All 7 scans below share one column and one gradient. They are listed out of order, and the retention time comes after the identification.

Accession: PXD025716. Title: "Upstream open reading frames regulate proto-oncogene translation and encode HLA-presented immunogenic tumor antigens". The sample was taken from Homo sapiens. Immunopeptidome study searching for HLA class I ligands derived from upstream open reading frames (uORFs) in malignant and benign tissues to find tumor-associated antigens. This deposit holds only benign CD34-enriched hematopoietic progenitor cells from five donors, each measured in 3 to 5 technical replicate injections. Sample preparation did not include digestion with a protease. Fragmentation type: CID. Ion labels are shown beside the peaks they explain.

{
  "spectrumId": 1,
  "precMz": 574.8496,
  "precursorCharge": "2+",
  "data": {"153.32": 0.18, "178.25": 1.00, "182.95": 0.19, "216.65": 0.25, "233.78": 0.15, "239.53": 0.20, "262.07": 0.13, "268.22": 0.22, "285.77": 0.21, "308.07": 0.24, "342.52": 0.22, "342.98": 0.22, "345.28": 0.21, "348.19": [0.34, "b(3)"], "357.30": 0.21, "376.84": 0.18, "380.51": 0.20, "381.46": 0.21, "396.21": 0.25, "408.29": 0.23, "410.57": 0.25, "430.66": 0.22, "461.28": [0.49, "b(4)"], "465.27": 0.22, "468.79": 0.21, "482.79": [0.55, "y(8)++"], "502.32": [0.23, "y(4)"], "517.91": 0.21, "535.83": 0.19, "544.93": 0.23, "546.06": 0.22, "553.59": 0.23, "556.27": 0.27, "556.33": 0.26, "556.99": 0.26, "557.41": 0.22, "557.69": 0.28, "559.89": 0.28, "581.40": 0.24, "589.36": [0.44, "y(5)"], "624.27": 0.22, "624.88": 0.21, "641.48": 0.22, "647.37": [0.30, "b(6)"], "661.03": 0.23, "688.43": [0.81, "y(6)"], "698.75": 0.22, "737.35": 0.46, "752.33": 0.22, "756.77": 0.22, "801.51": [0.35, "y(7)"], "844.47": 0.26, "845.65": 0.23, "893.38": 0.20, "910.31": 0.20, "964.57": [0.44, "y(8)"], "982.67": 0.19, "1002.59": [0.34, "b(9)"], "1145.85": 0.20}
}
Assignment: ALYLVSEILK
Confidence: 99%
Retention time: 69.3 min

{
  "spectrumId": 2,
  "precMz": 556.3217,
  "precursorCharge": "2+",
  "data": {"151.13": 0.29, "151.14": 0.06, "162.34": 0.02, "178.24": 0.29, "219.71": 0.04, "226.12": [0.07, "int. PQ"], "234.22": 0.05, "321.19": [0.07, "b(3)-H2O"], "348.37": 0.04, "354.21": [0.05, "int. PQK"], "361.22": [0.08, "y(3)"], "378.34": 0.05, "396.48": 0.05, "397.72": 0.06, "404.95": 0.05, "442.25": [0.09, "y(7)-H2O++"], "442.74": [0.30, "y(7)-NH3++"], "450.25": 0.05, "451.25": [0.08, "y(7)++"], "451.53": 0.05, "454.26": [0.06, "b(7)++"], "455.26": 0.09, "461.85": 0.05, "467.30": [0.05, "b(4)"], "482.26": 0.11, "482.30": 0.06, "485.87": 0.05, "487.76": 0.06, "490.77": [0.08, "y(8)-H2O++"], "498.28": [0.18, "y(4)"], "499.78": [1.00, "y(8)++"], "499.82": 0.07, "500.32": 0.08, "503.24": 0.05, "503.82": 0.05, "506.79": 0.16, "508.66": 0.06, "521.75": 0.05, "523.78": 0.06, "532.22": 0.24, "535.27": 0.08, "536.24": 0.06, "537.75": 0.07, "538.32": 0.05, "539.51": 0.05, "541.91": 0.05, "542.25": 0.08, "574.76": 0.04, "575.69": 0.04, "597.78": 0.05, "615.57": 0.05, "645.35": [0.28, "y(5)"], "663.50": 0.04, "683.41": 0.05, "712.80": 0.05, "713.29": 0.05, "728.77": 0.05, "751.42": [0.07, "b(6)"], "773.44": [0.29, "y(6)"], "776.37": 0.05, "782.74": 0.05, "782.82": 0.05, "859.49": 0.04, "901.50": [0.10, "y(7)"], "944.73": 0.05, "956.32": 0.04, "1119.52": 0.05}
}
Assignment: IPQKFHRSV
Confidence: 99%
Retention time: 15.8 min

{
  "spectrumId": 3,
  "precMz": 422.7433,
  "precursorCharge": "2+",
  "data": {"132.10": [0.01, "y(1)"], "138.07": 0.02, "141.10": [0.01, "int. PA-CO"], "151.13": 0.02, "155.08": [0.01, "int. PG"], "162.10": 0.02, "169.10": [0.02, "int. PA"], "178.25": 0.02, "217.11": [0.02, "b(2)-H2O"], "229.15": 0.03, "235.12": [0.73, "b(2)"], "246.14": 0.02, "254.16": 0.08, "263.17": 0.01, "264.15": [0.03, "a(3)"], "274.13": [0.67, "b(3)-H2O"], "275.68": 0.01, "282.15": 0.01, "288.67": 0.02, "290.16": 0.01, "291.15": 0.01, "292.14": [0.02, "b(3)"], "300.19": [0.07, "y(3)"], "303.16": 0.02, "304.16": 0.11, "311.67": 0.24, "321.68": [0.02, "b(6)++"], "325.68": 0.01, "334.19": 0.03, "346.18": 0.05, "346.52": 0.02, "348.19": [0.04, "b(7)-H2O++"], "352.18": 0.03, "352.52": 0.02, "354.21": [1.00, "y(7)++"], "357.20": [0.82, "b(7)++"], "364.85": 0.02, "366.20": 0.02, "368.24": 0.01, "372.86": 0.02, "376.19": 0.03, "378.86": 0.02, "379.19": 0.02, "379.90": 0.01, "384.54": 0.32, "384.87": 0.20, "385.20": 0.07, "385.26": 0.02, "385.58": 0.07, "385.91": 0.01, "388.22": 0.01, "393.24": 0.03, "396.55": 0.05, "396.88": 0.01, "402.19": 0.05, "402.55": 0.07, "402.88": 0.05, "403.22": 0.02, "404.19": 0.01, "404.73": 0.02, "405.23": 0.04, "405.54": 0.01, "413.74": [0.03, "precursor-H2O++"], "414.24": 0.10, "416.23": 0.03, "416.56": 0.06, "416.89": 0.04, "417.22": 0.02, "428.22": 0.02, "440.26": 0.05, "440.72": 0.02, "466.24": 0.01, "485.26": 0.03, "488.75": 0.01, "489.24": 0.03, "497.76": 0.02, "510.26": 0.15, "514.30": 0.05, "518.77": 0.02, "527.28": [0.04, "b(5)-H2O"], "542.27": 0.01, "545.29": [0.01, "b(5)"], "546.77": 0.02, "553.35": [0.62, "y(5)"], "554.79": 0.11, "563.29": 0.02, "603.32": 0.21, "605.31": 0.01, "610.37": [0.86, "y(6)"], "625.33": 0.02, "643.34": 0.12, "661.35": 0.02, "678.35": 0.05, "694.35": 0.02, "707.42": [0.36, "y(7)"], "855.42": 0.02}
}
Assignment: HPGPRPAL
Confidence: 99%
Further peaks fit a co-eluting peptide: RPRPDEERPL/3 at m/z 422.23, with 229.15 (y(2)) | 254.16 (b(2)) | 385.26 (y(3)) | 514.30 (y(4)) | 643.34 (y(5)) | 855.42 (y(7))
Retention time: 16.9 min

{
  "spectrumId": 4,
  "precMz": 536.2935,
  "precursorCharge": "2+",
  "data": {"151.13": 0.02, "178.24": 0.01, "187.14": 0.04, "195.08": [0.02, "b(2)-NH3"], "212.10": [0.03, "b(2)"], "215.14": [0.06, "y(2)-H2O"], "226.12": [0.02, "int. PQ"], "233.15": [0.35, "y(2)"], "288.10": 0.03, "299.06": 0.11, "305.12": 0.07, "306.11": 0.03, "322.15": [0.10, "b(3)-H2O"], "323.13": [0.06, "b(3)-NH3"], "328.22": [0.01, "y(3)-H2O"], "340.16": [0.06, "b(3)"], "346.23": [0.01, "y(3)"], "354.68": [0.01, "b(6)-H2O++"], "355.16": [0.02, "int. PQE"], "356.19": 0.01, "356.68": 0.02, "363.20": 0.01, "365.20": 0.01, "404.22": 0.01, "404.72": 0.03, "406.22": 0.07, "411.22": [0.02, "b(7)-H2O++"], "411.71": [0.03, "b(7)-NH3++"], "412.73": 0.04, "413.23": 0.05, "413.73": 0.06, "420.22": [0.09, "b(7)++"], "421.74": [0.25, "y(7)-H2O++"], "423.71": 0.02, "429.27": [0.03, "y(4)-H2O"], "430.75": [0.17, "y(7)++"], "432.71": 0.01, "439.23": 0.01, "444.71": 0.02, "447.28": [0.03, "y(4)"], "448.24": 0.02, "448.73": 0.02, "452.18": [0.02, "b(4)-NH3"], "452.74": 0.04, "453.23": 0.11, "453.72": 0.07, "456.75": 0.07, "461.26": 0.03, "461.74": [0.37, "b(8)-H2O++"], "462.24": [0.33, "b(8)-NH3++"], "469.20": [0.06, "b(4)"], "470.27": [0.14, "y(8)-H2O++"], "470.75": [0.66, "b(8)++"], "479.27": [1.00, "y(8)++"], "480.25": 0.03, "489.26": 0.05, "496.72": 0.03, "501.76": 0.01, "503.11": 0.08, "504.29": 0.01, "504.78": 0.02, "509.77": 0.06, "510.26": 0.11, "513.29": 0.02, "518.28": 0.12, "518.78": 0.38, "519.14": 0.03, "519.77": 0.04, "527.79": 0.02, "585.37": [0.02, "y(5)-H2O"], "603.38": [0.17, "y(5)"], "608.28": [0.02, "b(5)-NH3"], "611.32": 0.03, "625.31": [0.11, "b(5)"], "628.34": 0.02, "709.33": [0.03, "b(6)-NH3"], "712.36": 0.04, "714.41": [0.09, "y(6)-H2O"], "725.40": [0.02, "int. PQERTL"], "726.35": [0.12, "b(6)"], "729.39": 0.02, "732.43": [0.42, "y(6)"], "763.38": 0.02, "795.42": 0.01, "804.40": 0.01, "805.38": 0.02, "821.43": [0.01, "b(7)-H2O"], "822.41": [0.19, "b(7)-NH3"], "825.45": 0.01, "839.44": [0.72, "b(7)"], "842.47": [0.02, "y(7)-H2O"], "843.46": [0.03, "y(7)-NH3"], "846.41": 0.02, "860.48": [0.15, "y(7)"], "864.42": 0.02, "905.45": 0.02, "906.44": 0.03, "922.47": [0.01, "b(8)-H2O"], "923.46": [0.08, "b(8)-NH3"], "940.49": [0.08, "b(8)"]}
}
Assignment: NPQERTLTL
Confidence: 99%
Retention time: 33.4 min

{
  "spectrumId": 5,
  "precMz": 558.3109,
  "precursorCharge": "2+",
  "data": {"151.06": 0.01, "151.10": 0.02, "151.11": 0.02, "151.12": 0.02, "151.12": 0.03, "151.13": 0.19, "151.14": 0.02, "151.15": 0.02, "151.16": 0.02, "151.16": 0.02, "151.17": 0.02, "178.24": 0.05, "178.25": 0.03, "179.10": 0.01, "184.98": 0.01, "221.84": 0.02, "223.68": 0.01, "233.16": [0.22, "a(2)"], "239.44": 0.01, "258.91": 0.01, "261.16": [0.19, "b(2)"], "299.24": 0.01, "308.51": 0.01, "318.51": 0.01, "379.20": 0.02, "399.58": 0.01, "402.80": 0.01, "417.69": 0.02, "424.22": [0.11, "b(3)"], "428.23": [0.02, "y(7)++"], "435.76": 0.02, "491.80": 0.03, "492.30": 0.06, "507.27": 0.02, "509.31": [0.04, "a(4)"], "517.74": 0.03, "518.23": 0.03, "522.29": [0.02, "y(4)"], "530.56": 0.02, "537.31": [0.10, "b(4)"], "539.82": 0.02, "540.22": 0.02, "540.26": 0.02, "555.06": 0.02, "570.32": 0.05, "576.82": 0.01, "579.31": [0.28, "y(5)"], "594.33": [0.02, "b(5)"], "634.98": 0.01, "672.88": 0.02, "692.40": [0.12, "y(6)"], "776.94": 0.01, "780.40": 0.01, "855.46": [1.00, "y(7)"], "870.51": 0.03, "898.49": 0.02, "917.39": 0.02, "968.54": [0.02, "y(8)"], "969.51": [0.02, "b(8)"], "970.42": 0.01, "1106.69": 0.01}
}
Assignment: FIYLGEVFK
Confidence: 99%
Retention time: 66.2 min

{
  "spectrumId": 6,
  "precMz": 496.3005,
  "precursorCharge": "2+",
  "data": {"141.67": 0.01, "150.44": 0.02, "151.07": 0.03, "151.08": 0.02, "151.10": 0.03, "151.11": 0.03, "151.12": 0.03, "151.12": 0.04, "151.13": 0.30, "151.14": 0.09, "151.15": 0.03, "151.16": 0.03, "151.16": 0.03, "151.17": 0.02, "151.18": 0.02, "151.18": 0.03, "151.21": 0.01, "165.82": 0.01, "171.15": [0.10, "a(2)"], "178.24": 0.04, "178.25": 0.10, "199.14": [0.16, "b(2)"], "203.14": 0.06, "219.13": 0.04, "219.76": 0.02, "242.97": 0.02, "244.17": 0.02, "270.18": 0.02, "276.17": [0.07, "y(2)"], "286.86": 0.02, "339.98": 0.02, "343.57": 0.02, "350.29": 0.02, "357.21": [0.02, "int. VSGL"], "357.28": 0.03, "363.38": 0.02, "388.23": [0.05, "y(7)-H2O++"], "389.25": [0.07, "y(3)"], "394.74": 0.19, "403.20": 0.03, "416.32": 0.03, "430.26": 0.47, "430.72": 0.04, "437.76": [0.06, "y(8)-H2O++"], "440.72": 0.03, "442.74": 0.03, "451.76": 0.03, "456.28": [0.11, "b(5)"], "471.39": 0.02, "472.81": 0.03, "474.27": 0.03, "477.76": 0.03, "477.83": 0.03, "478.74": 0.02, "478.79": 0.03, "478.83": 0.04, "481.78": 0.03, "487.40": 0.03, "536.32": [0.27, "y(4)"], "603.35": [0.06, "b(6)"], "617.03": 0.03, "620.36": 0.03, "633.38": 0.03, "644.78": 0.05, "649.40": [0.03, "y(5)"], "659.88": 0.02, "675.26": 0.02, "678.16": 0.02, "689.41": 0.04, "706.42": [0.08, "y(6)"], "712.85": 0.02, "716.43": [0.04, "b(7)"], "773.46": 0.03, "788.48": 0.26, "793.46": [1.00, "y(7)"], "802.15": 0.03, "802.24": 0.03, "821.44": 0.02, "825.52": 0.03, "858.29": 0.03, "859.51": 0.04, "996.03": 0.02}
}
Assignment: VVSGLFLTR
Confidence: 99%
Retention time: 49.0 min

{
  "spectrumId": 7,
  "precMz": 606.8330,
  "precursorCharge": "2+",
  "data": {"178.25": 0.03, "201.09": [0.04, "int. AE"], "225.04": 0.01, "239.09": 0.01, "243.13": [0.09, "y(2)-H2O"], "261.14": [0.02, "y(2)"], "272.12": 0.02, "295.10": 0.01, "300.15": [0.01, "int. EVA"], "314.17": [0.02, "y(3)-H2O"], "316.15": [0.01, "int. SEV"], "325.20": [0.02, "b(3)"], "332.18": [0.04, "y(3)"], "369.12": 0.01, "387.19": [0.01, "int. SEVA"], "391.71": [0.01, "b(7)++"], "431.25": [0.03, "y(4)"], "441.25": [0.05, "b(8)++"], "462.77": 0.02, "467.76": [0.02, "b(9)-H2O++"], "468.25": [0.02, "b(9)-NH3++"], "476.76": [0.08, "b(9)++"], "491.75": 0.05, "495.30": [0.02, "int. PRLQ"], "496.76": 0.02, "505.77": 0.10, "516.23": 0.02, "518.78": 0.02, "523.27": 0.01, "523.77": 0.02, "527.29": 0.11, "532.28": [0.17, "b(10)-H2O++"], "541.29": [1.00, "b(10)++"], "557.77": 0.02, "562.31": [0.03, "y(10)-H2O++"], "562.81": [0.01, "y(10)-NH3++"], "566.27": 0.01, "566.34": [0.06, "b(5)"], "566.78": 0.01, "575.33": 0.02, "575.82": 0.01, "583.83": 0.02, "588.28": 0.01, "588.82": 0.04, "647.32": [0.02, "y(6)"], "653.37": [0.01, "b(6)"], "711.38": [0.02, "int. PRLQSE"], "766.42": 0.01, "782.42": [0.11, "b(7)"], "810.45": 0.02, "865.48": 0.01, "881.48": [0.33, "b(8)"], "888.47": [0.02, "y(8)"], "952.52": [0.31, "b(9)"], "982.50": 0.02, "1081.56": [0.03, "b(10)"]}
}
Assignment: APRLQSEVAEL
Confidence: 99%
Retention time: 44.6 min